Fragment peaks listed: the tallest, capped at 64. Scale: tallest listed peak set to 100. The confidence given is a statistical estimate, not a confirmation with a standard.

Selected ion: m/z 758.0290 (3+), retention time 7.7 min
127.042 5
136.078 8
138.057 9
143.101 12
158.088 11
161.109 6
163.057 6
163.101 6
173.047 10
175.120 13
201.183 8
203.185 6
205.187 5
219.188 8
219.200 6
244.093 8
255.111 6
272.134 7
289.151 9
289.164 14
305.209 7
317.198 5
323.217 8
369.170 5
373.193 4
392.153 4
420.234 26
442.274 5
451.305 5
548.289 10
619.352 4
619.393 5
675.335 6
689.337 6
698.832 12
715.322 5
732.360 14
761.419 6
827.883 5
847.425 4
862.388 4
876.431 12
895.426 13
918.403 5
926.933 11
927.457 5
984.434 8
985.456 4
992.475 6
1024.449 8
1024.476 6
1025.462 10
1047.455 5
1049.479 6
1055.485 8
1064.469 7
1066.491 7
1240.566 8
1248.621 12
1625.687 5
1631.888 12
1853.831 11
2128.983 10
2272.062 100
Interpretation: [+304.2054]-DQVNDRTDEYGGSLENR
Posterior probability: 0.99
Molecular formula: C85[13C]7H146N29[15N]O37
Calculated monoisotopic mass: 2271.0670 Da
Intensity explained: 36%
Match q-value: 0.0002
Observed mass: 2271.065 Da
Fragment assignments: y1 (175.120), y2 (289.164), y6 (675.335), y7 (732.360), y8 (895.426), y9 (1024.476), y11 (1240.566), y12++ (698.832), y14 (1625.687), y16++ (926.933), b1 (420.234), b2 (548.289), b4 (761.419), b5 (876.431), b8 (1248.621), b9++ (689.337), b12++ (827.883), b15++ (992.475), b16++ (1049.479), y2-NH3 (272.134), y16-NH3++ (918.403), b13-H2O++ (862.388), immonium Y (136.078)

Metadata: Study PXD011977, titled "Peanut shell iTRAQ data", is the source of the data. Sample: Arachis hypogaea. The sample: run type: fraction series; material: shell; extract: high-pH reversed-phase peptide fraction; itraq channels: mixed treatment conditions. Digested with trypsin. Instrument = TripleTOF 5600.